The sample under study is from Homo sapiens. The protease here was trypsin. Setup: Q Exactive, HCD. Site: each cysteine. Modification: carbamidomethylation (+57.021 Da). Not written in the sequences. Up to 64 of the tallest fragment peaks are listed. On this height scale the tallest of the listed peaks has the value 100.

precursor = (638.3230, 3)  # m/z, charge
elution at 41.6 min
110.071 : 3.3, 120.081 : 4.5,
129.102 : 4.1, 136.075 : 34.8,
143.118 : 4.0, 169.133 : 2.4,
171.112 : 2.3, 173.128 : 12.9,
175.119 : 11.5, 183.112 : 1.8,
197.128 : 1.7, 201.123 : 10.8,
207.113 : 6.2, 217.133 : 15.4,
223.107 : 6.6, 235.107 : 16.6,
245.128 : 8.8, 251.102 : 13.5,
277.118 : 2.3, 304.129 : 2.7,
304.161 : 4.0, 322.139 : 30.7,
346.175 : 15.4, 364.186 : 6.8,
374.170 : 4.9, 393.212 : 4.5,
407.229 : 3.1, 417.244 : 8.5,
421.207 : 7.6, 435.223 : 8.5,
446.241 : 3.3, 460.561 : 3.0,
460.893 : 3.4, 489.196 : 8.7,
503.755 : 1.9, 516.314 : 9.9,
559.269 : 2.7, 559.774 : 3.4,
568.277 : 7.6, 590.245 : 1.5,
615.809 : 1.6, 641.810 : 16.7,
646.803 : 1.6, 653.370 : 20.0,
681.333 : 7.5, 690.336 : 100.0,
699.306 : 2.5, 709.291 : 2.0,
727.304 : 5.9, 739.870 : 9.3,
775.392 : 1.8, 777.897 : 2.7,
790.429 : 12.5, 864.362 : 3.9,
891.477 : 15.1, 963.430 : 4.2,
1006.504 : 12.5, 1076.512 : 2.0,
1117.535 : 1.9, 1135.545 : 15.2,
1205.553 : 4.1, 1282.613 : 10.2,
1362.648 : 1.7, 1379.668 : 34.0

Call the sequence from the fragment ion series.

The precursor ion at m/z 638.3230 carries charge 3+, so its neutral mass is 1911.947 Da.

Starting from water plus a proton (19.018), the y series reads from the C-terminus:
y1 175.119: +156.101 = R
y2 304.161: +129.042 = E
y3 417.244: +113.083 = L/I
y4 516.314: +99.070 = V
y5 653.370: +137.056 = H
y6 790.429: +137.059 = H
y7 891.477: +101.048 = T
y8 1006.504: +115.027 = D
y9 1135.545: +129.041 = E
y10 1282.613: +147.068 = F
y11 1379.668: +97.055 = P
Spacing between the final y ion and MH+: 533.29 = residues left unassigned

b series from the N-terminal end, starting value H+ (1.007):
b2 201.123: +200.116 = tentatively L/I + S, or T + V, order unknown
b3 364.186: +163.063 = Y
b4 435.223: +71.037 = A

From b 435.223, y 1379.668 and the neutral mass: 99.07 = V

Together the steps give {200.116}YAVPFEDTHHVLER, with each open stretch written as its mass. Read L as L or I.

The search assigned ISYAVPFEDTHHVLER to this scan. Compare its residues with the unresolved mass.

- IS: calculated 200.116, observed 200.116
The whole peptide comes to 1911.948 Da, against 1911.947 measured.

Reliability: very high, 99%
Ion assignments:
175.119  y1+
304.161  y2+
417.244  y3+
516.314  y4+
653.370  y5+
790.429  y6+
891.477  y7+
446.241  y7++
1006.504  y8+
503.755  y8++
1135.545  y9+
568.277  y9++
1282.613  y10+
641.810  y10++
1379.668  y11+
690.336  y11++
739.870  y12++
775.392  y13++
201.123  b2+
364.186  b3+
435.223  b4+
1117.535  y9-H2O+
559.269  y9-H2O++
1362.648  y11-NH3+
681.333  y11-H2O++
183.112  b2-H2O+
346.175  b3-H2O+
173.128  a2+
407.229  a4+
143.118  int(AV-CO)
169.133  int(VP-CO)
171.112  int(AV)
197.128  int(VP)
207.113  int(YA-CO)
217.133  int(PF-CO)
223.107  int(SY-CO)
235.107  int(YA)
245.128  int(PF)
251.102  int(SY)
277.118  int(FE)
304.129  int(SYA-H2O)
322.139  int(SYA)
374.170  int(PFE)
421.207  int(SYAV)
489.196  int(PFED)
590.245  int(PFEDT)
727.304  int(PFEDTH)
110.071  imm. H
120.081  imm. F
136.075  imm. Y
559.774  y9-H2O++ isotope